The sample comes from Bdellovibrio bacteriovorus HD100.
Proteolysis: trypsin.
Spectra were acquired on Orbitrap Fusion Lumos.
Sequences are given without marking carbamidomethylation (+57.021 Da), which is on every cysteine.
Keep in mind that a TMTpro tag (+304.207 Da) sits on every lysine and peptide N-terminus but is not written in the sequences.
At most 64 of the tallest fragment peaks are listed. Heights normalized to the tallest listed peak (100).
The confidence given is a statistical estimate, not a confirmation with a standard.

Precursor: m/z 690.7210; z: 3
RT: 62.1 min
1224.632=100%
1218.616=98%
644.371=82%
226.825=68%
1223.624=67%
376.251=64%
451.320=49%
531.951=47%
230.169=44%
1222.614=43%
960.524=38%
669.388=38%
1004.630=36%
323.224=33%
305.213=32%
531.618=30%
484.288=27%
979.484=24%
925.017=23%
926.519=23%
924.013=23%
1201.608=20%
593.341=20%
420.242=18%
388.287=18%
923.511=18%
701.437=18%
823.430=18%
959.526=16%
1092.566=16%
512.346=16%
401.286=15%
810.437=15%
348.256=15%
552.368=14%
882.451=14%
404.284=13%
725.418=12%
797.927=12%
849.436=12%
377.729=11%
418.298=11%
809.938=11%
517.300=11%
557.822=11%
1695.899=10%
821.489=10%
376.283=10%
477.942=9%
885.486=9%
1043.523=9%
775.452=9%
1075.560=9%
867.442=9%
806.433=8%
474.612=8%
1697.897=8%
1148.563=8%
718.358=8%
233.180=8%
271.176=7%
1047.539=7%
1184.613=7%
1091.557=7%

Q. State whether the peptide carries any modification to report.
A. Yes, namely oxidation on M7.

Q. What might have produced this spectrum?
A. DKDFAWM(ox)TK
Posterior probability: 99%

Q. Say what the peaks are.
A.
305.213 → whole tag
420.242 → b1
451.320 → y1
484.288 → b3++
552.368 → y2
557.822 → b4++
593.341 → b5++
669.388 → p-CH4SO+++
821.489 → y4-CH4SO
885.486 → y4
1218.616 → y7

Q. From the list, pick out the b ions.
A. b1, b3, b4 and b5.

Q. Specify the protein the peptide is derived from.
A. Aminomethyltransferase (gcvT, Q6MQ03), residues 118 to 126.